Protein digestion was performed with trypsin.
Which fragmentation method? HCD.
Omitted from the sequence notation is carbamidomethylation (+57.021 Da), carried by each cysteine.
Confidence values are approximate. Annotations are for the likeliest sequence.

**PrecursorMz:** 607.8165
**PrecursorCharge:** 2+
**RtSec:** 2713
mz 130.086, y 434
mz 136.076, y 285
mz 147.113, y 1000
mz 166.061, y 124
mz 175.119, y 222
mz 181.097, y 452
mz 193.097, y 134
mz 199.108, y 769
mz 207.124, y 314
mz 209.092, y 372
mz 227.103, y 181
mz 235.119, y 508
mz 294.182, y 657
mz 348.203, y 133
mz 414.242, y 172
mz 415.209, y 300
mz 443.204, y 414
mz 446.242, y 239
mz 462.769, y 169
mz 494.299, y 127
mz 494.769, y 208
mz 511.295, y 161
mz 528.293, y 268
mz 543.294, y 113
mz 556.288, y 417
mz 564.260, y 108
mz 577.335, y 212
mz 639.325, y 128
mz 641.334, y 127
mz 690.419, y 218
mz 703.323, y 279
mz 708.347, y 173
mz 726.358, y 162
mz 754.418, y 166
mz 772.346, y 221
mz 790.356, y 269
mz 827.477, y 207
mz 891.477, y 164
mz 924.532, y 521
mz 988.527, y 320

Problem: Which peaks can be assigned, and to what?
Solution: 130.086 -> y1-17, 147.113 -> y1, 199.108 -> a2, 207.124 -> internal PH-28, 209.092 -> b2-18, 227.103 -> b2, 235.119 -> internal PH, 294.182 -> y2, 348.203 -> internal PHL, 414.242 -> y7-64^2, 443.204 -> b4-18, 446.242 -> y7^2, 462.769 -> y8-64^2, 494.299 -> y4, 494.769 -> y8^2, 511.295 -> y9-64^2, 543.294 -> y9^2, 556.288 -> b5-18, 577.335 -> y5-64, 641.334 -> y5, 690.419 -> y6-64, 703.323 -> b6-18, 754.418 -> y6, 790.356 -> b7-18, 827.477 -> y7-64, 891.477 -> y7, 924.532 -> y8-64, 988.527 -> y8

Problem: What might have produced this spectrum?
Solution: EPPHLM(ox)SIFK
Probability correct: 99%
Lower-ranked matches: none in contention

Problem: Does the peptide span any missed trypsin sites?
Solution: No missed sites.

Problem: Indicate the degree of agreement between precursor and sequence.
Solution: The calculated m/z is 607.8155, so the error is +1.6 ppm.

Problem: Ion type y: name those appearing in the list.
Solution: y1, y2, y4, y5, y6, y7, y8 and y9.